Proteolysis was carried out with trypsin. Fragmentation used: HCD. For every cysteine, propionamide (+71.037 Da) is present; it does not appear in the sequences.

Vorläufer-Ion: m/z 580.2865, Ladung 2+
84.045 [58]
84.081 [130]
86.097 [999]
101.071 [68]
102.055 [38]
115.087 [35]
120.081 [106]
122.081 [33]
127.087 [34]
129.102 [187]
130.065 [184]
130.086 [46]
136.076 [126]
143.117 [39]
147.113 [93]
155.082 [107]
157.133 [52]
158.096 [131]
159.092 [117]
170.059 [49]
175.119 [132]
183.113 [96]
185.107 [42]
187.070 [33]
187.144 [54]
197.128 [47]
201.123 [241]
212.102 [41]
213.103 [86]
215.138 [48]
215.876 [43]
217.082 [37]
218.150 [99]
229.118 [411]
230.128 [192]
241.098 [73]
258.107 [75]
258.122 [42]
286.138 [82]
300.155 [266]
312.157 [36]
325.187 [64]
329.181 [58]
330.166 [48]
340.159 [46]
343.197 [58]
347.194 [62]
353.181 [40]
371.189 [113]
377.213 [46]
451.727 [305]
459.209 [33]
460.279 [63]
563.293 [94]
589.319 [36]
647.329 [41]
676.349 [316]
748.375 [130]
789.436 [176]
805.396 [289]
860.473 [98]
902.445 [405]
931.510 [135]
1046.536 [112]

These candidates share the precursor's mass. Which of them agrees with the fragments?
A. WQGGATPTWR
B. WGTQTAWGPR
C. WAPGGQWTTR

Answer C: WAPGGQWTTR. b and y ions matched: 1 for A, 1 for B and 8 for C.

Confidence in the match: 99%
Peak annotations:
175.119 → y1
377.213 → y3
563.293 → y4
748.375 → y6
805.396 → y7
902.445 → y8
451.727 → y8^2
258.122 → b2
230.128 → a2
212.102 → int(PGG)
340.159 → int(PGGQ)
84.045 → Q-NH3 immonium
101.071 → Q immonium
159.092 → W immonium